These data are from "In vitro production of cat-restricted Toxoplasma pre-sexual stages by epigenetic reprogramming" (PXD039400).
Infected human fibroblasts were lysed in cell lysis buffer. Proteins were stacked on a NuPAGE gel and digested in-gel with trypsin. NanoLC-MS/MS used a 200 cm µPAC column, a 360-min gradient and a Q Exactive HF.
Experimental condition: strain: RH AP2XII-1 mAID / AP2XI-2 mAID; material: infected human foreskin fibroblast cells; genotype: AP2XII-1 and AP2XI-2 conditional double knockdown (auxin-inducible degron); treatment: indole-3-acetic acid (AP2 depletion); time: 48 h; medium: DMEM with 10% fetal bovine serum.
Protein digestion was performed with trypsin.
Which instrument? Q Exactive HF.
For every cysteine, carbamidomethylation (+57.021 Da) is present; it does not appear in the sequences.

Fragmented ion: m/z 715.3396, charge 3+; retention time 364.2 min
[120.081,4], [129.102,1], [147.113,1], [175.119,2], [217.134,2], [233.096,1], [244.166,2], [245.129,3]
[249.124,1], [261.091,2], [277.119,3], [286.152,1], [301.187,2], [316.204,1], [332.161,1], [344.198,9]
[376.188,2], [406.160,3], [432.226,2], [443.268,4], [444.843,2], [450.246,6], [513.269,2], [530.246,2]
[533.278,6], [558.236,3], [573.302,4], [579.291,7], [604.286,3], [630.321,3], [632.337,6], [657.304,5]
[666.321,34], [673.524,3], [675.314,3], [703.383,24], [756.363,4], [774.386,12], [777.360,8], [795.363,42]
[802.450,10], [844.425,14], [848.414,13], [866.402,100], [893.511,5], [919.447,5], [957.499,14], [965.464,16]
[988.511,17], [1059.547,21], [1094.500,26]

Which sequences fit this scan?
{"EMAPFVVFEEVAESEFQR": "secure"}

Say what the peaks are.
y1	175.119
y3	450.246
y4	579.291
y5	666.321
y6	795.363
y7	866.402
y8	965.464
y9	1094.500
b2	261.091
b6	675.314
b7	774.386
y2-17	286.152
y6-18	777.360
b5-18	558.236
b6-18	657.304
a2	233.096
int. PF-28	217.134
int. PF	245.129
int. FE-28	249.124
int. FE	277.119
int. PFV	344.198
int. VFE	376.188
int. FEE	406.160
int. PFVV	443.268
imm. F	120.081

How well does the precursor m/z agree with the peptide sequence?
Using the theoretical m/z of 715.3383, one obtains an error of +1.8 ppm.